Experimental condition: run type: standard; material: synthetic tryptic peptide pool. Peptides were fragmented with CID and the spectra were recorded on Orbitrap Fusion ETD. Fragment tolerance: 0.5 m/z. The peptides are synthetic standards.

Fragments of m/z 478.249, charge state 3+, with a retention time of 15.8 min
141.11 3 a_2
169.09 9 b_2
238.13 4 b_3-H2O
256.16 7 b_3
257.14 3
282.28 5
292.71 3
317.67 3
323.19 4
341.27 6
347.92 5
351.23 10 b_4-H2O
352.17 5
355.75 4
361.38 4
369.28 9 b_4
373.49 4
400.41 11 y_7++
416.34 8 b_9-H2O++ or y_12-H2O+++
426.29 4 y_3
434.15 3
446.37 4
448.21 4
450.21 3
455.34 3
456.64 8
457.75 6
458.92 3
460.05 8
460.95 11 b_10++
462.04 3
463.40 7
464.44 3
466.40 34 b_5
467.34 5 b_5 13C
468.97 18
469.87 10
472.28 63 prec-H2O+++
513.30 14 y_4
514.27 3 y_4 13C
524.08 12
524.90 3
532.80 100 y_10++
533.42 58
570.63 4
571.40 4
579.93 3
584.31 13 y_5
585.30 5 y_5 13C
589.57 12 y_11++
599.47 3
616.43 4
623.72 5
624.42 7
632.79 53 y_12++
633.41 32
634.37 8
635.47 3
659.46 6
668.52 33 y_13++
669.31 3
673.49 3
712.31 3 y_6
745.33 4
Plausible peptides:
* PASLPPASQASNHR (99%)
Molecular formula: C60H97N21O20
Monoisotopic mass: 1431.7219 Da
Cleavages seen: 10 of 13
Neutral mass: 1431.725 Da
Residues the ladder does not order: P6-A7, N12-R14